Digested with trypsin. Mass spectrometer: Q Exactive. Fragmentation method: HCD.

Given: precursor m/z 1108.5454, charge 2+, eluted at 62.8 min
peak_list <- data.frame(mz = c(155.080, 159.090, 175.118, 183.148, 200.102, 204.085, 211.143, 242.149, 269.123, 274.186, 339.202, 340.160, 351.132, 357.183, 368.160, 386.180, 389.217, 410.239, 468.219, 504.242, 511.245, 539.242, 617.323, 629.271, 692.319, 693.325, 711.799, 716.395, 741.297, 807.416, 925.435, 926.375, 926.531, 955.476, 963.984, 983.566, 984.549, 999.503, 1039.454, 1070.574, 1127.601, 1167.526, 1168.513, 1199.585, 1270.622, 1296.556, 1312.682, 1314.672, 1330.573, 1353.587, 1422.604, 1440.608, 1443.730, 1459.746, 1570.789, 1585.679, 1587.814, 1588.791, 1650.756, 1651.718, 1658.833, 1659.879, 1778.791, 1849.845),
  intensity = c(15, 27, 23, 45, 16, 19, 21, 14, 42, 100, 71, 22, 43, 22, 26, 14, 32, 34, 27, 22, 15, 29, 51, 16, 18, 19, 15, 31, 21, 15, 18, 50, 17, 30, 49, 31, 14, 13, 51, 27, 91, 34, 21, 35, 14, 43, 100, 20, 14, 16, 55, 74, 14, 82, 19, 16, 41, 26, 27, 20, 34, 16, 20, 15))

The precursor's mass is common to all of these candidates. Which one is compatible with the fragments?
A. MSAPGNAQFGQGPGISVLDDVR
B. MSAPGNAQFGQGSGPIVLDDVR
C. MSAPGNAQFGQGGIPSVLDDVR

B, namely MSAPGNAQFGQGSGPIVLDDVR.

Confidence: 99%
Fragment ions:
175.118 → y1
274.186 → y2
389.217 → y3
504.242 → y4
617.323 → y5
716.395 → y6
926.531 → y8
983.566 → y9
1070.574 → y10
1127.601 → y11
1312.682 → y13
1459.746 → y14
1587.814 → y15
1658.833 → y16
963.984 → y19^2
999.503 → y20^2
629.271 → b7
1570.789 → y15-NH3
955.476 → y19-NH3^2
155.080 → int PG
183.148 → int PI-CO
200.102 → int AQ
211.143 → int PI
269.123 → int PGN
340.160 → int APGN
468.219 → int PGNAQ